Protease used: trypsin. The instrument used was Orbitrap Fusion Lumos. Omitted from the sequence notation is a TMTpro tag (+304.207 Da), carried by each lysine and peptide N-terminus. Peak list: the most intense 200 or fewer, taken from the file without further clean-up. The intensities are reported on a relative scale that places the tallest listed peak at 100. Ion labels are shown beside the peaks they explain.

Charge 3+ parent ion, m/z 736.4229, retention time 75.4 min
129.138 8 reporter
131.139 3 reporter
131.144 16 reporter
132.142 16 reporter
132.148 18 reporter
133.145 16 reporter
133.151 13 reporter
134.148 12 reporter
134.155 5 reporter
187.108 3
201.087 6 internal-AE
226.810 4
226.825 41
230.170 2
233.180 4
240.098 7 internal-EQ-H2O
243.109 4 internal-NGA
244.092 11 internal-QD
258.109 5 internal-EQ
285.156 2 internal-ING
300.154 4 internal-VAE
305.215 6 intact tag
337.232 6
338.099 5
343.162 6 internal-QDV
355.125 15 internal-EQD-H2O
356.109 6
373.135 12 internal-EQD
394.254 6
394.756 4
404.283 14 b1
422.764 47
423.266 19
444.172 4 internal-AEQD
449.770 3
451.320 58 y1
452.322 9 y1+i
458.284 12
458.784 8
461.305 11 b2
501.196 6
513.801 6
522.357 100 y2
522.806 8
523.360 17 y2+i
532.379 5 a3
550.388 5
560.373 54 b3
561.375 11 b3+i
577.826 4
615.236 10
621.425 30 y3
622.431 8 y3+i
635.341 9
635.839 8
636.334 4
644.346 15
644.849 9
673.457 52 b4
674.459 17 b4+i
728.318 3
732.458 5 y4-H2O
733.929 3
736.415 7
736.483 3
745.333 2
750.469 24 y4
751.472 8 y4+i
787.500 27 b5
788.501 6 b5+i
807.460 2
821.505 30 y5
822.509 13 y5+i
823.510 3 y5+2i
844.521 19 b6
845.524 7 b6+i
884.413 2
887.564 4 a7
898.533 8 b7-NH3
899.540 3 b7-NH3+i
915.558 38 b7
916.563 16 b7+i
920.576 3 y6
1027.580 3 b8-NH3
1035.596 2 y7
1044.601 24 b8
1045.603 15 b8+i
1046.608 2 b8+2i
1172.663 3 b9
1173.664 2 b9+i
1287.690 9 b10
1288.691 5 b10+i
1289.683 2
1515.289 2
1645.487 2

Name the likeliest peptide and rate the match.
* VGVINGAEQDVAEVAK: 99%

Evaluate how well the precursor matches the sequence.
From the calculated m/z, 736.4224, an error of +0.6 ppm follows.

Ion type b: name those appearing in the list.
b1, b2, b3, b4, b5, b6, b7, b8, b9 and b10.

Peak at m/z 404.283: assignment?
The ion b1 gives the peak at m/z 404.283; it corresponds to the first residue (V), charge 1+.

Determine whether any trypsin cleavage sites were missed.
None.